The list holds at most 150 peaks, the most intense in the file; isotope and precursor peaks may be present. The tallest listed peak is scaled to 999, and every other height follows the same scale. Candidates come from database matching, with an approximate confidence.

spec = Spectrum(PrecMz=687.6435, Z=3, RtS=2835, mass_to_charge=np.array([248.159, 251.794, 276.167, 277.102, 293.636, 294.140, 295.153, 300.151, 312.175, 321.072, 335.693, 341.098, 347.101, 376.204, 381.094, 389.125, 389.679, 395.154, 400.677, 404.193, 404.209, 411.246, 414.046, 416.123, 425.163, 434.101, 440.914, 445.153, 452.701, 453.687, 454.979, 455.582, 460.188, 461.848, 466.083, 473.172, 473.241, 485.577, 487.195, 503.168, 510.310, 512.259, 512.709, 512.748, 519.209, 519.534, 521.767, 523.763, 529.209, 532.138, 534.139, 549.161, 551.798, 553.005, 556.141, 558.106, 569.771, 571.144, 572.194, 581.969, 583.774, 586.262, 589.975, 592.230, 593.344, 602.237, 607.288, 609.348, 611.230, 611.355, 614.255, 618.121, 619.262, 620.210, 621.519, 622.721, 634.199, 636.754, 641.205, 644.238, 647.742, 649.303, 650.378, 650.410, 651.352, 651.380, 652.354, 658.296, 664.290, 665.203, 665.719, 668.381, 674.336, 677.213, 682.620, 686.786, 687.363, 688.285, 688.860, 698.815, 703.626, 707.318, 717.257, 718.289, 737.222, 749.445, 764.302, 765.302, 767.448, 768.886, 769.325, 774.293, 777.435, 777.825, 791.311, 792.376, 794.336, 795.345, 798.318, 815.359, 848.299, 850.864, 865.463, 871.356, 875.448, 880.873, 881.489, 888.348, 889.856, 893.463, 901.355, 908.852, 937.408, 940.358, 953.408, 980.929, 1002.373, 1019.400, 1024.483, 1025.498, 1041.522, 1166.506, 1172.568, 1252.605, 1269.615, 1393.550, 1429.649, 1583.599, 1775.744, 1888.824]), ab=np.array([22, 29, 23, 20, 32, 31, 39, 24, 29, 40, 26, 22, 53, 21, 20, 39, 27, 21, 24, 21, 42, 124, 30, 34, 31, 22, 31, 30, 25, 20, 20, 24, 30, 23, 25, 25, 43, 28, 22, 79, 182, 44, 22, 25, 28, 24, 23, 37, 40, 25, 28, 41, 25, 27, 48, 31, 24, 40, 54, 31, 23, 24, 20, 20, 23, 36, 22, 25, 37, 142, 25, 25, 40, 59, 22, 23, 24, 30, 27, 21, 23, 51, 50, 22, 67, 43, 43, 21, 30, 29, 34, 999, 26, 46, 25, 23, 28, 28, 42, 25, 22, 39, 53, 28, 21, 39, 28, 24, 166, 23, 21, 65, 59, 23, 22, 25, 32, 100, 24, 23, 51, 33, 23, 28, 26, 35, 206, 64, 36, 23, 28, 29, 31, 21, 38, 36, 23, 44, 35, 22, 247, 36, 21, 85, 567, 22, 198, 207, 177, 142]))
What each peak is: 312.18 [y2], 411.25 [y3], 510.31 [y4], 611.36 [y5], 668.38 [y6], 767.45 [y7], 881.49 [y8], 1041.52 [y9], 1172.57 [y10], 1269.62 [y11], 1429.65 [y12], 795.35 [y13++], 1775.74 [y15], 1888.82 [y16], 1393.55 [b12], 295.15 [y2-NH3], 593.34 [y5-H2O], 650.38 [y6-H2O], 651.35 [y6-NH3], 749.45 [y7-H2O], 1024.48 [y9-NH3], 512.26 [y9-H2O++], 512.75 [y9-NH3++], 1252.61 [y11-NH3], 850.86 [y14-H2O++], 614.26 [b6-H2O], 774.29 [b7-H2O], 871.36 [b8-H2O], 1002.37 [b9-H2O], 347.10 [int(GEC[Carbamidomethyl])], 549.16 [int(C[Carbamidomethyl]C[Carbamidomethyl]PM)], 602.24 [int(PMC[Carbamidomethyl]NV)], 651.38 [y6-H2O M+1], 652.35 [y6-NH3 M+1]
Top hit: TALGEC[Carbamidomethyl]C[Carbamidomethyl]PMC[Carbamidomethyl]NVGTVVHR
ID confidence: near certain
Modified residues: carbamidomethylation on C6, carbamidomethylation on C7 and carbamidomethylation on C10
Matched intensity: 53%
Backbone bonds with an ion: 14 of 17
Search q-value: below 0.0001
Measured neutral mass: 2059.909 Da
Residues the ladder does not order: T1-A2, G4-E5, H17-R18

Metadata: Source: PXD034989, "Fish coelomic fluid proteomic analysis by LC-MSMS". Cleaved with trypsin. The mass spectrometer was timsTOF Pro.